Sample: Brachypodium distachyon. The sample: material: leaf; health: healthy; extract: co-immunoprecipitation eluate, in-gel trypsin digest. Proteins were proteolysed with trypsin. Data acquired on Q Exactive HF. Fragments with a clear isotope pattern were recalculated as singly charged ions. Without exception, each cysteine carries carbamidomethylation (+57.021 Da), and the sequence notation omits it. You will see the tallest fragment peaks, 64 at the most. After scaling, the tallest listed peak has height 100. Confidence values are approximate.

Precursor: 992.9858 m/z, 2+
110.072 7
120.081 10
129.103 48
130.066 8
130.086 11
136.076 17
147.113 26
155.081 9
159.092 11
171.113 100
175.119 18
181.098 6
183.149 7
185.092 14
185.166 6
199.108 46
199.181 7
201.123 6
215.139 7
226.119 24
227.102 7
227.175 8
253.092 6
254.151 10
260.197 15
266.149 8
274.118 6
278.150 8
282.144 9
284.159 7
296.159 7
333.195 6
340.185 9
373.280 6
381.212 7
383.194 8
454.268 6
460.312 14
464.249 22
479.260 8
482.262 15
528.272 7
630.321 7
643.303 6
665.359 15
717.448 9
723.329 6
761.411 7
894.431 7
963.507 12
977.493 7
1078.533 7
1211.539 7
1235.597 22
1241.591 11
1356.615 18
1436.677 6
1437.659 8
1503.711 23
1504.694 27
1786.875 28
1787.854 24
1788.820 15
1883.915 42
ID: TPPSVFDYDMDTGVSILK, probability 0.99
Molecular formula: C89H137N19O30S
Precursor mass error: +3.6 ppm
Share of listed intensity explained: 65%
Bond coverage: 14 of 17
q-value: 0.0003
Source protein: Prolyl endopeptidase (LOC100840983, A0A0Q3KZN1)
Protein positions: 463-480
Species: Brachypodium distachyon
Marked peaks:
m/z 120.081: Imm-F
m/z 129.103: y1-H2O+
m/z 130.086: y1-NH3+
m/z 136.076: Imm-Y
m/z 147.113: y1+
m/z 171.113: a2+
m/z 181.098: b2-H2O+
m/z 185.092: internal PS
m/z 199.108: b2+
m/z 199.181: internal IL-CO
m/z 201.123: internal SI
m/z 227.175: internal IL
m/z 260.197: y2+
m/z 266.149: internal PSV-H2O
m/z 278.150: b3-H2O+
m/z 282.144: internal PPS
m/z 284.159: internal PSV
m/z 296.159: b3+
m/z 373.280: y3+
m/z 381.212: internal PPSV
m/z 383.194: b4+
m/z 454.268: a5+
m/z 460.312: y4+
m/z 464.249: b5-H2O+
m/z 482.262: b5+
m/z 643.303: internal PPSVFD
m/z 717.448: y7+
m/z 963.507: y9+
m/z 1078.533: y10+
m/z 1241.591: y11+
m/z 1356.615: y12+
m/z 1503.711: y13+
m/z 1786.875: y16+
m/z 1883.915: y17+